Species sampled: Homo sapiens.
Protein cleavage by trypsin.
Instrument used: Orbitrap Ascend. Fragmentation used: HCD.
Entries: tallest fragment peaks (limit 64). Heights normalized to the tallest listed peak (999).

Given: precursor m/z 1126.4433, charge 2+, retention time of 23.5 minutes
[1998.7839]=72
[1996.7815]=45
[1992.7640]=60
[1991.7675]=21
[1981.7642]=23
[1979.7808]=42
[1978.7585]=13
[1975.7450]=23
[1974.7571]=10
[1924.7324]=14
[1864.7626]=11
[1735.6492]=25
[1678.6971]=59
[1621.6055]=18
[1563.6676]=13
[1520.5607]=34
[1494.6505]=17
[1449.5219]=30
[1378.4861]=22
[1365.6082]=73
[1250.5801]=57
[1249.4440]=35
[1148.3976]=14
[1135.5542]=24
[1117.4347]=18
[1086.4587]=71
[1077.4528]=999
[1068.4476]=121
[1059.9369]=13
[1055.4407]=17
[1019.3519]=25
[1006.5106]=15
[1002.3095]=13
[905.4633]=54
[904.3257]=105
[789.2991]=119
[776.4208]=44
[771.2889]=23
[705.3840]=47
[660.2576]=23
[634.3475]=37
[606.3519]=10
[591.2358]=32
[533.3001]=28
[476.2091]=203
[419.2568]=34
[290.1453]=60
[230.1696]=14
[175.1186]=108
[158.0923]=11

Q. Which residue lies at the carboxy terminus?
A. Arginine [R].

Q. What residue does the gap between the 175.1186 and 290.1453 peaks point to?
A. Spacing 115.0267 -> aspartate (D), residue mass 115.0269.

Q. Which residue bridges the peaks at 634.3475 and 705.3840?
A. Gap 71.0365: alanine (A), residue mass 71.0371.

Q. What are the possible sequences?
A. (+304.21)-NNTAAETEDDES(+79.97)DGEDR
Probability: 0.99

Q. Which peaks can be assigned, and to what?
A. 175.1186 [y1+], 290.1453 [y2+], 476.2091 [y4+], 591.2358 [y5+], 1002.3095 [y8+], 419.2568 [b1+], 533.3001 [b2+], 634.3475 [b3+], 705.3840 [b4+], 776.4208 [b5+], 905.4633 [b6+], 1006.5106 [b7+], 1135.5542 [b8+], 1250.5801 [b9+], 1365.6082 [b10+], 1494.6505 [b11+], 158.0923 [y1-NH3+], 660.2576 [y6-H3PO4+], 789.2991 [y7-H3PO4+], 904.3257 [y8-H3PO4+], 1019.3519 [y9-H3PO4+], 1148.3976 [y10-H3PO4+], 1249.4440 [y11-H3PO4+], 1378.4861 [y12-H3PO4+], 1449.5219 [y13-H3PO4+], 1520.5607 [y14-H3PO4+], 1621.6055 [y15-H3PO4+], 1735.6492 [y16-H3PO4+], 1563.6676 [b12-H3PO4+], 1678.6971 [b13-H3PO4+], 1864.7626 [b15-H3PO4+], 1979.7808 [b16-H3PO4+], 606.3519 [a3+], 1077.4528 [parent-H3PO4++], 1117.4347 [parent-H2O++]

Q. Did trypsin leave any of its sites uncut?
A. It has none.